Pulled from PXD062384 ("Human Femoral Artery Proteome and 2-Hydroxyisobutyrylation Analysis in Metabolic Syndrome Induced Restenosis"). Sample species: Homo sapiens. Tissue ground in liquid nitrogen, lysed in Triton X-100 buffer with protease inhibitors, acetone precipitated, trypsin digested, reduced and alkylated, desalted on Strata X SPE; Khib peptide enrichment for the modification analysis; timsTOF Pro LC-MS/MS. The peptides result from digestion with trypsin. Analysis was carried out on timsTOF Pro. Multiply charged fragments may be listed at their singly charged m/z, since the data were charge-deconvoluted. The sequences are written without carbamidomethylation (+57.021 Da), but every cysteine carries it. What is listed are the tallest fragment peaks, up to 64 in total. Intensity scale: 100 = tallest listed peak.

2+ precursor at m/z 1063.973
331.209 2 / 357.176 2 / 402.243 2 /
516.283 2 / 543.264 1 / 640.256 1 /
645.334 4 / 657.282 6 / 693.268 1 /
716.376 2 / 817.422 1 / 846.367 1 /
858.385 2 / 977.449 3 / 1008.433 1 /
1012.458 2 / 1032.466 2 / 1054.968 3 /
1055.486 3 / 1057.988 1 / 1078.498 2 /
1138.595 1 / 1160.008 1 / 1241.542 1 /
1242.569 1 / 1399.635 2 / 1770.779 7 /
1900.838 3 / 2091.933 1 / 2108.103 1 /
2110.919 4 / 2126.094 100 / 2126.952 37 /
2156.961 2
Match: NLEGQDAGTYTCTAENAVGR
Assignment confidence: 99%
PTMs: only the fixed ones
Matched intensity: 37%
Bond coverage: 12 of 19
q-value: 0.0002
Source protein: Hemicentin-2 (HMCN2, Q8NDA2)
Position in protein: 4111-4130
Species: Homo sapiens
Order taken from the database: N1-E3, G4-D6, G8-T9, V18-R20
Marked peaks:
331.21  y(3)
357.18  b(3)
402.24  y(4)
516.28  y(5)
640.26  b(6)-NH3
645.33  y(6)
657.28  b(6)
716.38  y(7)
817.42  y(8)
977.45  y(9)
1054.97  prec-H2O(2+)
1078.50  y(10)
1241.54  y(11)
1399.64  y(13)
1770.78  y(17)
2126.95  prec